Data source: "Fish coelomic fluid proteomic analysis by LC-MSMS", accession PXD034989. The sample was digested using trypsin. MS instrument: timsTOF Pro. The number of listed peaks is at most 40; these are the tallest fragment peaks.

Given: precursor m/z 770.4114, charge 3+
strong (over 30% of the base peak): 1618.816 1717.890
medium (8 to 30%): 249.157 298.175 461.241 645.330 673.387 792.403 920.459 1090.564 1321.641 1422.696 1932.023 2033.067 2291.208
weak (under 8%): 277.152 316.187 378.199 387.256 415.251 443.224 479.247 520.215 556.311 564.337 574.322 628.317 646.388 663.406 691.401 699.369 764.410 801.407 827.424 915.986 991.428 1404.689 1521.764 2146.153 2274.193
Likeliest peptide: YLTTLVPVTGSSGLQFPTHYK (confidence 0.99)
Modified residues: none
Error: +0.9 ppm
Cleavages seen: 13 of 20
Order taken from the database: G10-S12, G13-L14, P17-K21
Peaks accounted for:
  249.16 a2
  277.15 b2
  298.18 internal PVT
  316.19 internal LTT
  378.20 b3
  415.25 internal TTLV
  461.24 b4-H2O
  479.25 b4
  574.32 b5-H2O
  645.33 y5
  663.41 a6
  673.39 b6-H2O
  691.40 b6
  764.41 p-H2O^3+
  792.40 y6
  801.41 y15-NH3^2+
  915.99 y17^2+
  920.46 y7
  1090.56 y9
  1321.64 y12
  1404.69 y13-H2O
  1422.70 y13
  1521.76 y14
  1618.82 y15
  1717.89 y16
  1932.02 y18
  2033.07 y19
  2146.15 y20